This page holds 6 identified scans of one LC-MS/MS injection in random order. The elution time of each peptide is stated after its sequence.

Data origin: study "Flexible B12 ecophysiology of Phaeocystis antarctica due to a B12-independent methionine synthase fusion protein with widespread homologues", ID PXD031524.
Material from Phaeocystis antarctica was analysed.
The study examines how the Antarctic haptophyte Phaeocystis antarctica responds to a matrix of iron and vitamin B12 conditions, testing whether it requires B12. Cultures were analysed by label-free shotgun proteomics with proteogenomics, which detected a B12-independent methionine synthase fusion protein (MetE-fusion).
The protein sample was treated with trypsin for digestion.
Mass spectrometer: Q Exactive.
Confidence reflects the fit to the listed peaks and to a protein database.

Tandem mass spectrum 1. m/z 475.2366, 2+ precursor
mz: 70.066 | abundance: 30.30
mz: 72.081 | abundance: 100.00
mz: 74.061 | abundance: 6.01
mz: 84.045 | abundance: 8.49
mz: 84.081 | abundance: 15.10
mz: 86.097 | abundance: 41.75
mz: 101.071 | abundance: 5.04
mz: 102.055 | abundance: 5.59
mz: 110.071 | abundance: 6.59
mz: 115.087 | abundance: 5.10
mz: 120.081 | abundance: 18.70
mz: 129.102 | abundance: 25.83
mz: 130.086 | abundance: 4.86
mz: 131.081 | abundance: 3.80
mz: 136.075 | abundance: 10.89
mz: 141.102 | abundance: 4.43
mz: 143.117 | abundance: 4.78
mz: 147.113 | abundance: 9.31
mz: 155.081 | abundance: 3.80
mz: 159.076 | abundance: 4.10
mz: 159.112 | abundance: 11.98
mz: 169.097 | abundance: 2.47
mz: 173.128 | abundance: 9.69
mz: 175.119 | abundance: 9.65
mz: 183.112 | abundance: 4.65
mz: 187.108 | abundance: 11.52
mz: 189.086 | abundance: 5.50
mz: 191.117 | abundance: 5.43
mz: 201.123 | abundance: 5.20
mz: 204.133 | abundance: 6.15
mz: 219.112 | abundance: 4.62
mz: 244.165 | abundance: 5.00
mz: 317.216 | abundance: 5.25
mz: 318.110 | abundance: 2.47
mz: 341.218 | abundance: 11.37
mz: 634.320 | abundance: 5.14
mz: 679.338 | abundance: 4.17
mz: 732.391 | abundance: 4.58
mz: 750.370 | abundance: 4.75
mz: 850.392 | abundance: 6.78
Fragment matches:
imm V	72.081
imm E-H2O	84.045
imm K-NH3	84.081
imm L/I	86.097
imm E	102.055
y1-H2O	129.102
y1-NH3	130.086
y1	147.113
a2	159.112
b2-H2O	169.097
b2	187.108
y2	204.133
y3	317.216
internal EGM	318.110
y6	634.320
y8	850.392
Candidates, best first:
1. VSEGMEIGK (prob. 99%)
Retention time: 27.1 min

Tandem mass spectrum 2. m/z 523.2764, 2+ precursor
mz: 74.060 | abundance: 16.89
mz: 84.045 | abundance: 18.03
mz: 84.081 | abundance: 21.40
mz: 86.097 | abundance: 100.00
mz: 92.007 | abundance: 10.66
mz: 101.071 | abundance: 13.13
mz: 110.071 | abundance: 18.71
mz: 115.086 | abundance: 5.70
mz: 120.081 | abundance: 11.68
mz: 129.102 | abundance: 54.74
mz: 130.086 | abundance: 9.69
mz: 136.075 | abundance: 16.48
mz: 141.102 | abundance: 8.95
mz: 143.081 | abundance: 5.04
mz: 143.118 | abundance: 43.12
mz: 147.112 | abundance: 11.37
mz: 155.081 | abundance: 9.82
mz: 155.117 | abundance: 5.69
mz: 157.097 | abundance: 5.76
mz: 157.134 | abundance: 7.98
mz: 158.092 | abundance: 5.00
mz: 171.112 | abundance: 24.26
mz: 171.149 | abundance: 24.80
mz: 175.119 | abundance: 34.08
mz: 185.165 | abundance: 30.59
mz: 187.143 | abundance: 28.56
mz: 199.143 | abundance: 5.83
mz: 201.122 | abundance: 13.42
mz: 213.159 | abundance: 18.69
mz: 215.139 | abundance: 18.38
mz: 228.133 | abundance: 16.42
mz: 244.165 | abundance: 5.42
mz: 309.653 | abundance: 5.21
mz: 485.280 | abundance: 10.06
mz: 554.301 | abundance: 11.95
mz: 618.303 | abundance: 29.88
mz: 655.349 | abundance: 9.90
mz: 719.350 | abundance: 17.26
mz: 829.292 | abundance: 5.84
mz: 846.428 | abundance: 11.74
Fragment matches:
imm T	74.060
imm Q-NH3	84.045
imm L/I	86.097
imm Q	101.071
a2	143.118
y1-NH3	158.092
b2	171.112
y1	175.119
b3	228.133
y5++	309.653
y5-CH4SO	554.301
y5	618.303
y6-CH4SO	655.349
y6	719.350
Candidates, best first:
1. GLGVTPQM(ox)AR (prob. 99%)
Retention time: 26.7 min

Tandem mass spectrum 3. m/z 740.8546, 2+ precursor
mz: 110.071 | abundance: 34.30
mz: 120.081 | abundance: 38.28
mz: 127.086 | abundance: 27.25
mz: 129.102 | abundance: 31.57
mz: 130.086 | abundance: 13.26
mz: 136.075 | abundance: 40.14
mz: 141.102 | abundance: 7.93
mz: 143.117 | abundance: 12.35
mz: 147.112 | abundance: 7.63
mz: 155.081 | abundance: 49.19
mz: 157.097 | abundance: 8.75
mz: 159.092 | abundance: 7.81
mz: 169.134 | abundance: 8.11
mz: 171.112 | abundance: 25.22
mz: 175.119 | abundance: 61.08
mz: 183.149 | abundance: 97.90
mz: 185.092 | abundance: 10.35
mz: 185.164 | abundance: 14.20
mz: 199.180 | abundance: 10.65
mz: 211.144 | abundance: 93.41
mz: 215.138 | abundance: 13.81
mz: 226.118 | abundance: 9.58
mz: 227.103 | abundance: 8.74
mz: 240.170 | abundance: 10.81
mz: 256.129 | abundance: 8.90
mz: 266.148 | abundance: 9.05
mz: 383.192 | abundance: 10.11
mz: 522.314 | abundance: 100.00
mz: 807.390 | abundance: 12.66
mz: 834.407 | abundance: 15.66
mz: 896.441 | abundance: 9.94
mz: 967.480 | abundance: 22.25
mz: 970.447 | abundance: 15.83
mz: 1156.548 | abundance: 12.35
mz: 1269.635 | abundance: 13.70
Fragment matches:
imm H	110.071
a2	127.086
b2	155.081
y1	175.119
a3	240.170
b4	383.192
y4	522.314
y7	896.441
y8	967.480
Candidates, best first:
1. GPIDMAQMDPIHR (prob. 99%)
Retention time: 63.9 min

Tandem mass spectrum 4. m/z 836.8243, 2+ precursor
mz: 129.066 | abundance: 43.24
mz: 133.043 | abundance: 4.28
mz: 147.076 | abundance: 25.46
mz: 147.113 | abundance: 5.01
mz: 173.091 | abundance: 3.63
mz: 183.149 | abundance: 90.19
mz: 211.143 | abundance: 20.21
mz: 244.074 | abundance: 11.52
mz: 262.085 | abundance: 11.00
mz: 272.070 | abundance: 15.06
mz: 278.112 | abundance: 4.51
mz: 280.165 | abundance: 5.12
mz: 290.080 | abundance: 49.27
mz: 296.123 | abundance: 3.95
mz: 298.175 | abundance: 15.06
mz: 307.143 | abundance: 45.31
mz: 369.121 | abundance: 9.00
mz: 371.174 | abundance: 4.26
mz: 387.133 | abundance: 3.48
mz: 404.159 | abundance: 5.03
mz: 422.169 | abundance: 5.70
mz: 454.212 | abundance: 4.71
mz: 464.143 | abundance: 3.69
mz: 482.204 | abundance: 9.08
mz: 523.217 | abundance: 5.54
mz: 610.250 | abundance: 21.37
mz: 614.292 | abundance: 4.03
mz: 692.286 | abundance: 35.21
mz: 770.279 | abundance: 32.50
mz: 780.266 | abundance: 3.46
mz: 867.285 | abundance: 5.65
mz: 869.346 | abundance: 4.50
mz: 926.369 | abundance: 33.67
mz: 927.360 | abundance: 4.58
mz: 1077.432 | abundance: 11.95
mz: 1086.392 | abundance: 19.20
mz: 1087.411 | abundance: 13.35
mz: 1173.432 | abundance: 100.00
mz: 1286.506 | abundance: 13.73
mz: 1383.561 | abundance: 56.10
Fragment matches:
imm C(cam)	133.043
y1	147.113
internal PI-CO	183.149
internal PI	211.143
a2	262.085
b2-H2O	272.070
internal PIS-H2O	280.165
b2	290.080
internal PIS	298.175
y2	307.143
b3-H2O	369.121
internal C(cam)PI	371.174
b3	387.133
y3-H2O	404.159
y3	422.169
internal C(cam)STD	464.143
b4-H2O	482.204
y4	523.217
y5	610.250
internal PISC(cam)GV	614.292
y12++	692.286
y6	770.279
y7	869.346
y8	926.369
y9	1086.392
y10	1173.432
y11	1286.506
y12	1383.561
Candidates, best first:
1. EC(cam)PISC(cam)GVC(cam)STDC(cam)K (prob. 99%)
Retention time: 29.2 min

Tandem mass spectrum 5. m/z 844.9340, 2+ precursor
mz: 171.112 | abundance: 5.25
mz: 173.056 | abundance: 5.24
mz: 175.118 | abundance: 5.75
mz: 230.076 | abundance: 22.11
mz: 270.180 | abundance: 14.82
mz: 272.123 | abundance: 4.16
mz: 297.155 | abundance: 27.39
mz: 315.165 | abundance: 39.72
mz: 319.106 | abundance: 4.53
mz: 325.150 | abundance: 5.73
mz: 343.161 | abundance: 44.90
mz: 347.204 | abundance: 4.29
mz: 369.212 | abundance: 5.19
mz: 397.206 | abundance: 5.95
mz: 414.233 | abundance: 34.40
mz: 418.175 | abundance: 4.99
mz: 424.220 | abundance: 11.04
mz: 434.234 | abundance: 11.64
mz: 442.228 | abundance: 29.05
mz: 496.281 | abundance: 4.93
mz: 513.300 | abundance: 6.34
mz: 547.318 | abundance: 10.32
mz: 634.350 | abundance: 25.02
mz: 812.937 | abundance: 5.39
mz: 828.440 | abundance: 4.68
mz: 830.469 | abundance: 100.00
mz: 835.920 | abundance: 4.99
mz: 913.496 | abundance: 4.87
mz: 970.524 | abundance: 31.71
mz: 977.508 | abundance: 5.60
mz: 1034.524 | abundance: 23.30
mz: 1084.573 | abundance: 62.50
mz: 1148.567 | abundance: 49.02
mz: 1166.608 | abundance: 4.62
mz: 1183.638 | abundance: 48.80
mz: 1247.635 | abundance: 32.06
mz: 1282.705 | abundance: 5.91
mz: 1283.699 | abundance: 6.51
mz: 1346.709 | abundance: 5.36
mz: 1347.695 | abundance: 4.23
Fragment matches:
internal GL	171.112
b2	173.056
y1	175.118
b3	230.076
internal GLV	270.180
a4	315.165
internal NGM(ox)	319.106
b4-H2O	325.150
b4	343.161
y3	347.204
a5	414.233
internal VNGM(ox)	418.175
b5-H2O	424.220
y4	434.234
b5	442.228
y5	547.318
y6	634.350
prec-CH4SO++	812.937
y8	830.469
prec-H2O++	835.920
y10-CH4SO	970.524
y9	977.508
y10	1034.524
y11-CH4SO	1084.573
y11	1148.567
y12-CH4SO	1183.638
y12	1247.635
y13-CH4SO	1282.705
y13-CH4SO iso1	1283.699
y13	1346.709
Candidates, best first:
1. GDGLVVNGM(ox)PVSLSATR (prob. 99%)
Retention time: 59.6 min

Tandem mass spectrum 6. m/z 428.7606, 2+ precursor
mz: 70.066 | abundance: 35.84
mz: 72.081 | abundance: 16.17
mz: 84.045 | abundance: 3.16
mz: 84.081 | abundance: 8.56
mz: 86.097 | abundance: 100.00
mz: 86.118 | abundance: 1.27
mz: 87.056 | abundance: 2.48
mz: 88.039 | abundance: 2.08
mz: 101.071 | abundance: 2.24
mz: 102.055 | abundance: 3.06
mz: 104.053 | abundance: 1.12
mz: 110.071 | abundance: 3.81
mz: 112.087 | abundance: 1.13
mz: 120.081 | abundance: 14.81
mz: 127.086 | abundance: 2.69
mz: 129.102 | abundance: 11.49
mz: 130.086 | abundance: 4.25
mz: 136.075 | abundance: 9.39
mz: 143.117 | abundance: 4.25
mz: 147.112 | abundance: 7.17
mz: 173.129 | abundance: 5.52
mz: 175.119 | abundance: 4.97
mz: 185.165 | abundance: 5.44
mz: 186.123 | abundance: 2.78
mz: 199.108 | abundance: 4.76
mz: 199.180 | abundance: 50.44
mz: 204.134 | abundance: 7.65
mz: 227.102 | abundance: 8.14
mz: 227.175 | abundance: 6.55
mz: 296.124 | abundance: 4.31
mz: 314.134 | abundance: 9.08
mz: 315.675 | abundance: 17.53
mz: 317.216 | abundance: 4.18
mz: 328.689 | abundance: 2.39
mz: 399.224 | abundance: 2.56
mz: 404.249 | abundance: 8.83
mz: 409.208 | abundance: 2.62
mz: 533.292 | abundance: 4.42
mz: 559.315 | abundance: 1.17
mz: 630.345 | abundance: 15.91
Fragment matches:
imm P	70.066
imm E-H2O	84.045
imm K-NH3	84.081
imm L/I	86.097
imm E	102.055
y1-H2O	129.102
y1-NH3	130.086
y1	147.112
y2-H2O	186.123
internal PE-CO	199.108
a2	199.180
y2	204.134
internal PE	227.102
b2	227.175
internal PES-H2O	296.124
internal PES	314.134
y6++	315.675
y3	317.216
y4	404.249
y5	533.292
y6	630.345
Candidates, best first:
1. LIPESIGK (prob. 99%)
Retention time: 35.9 min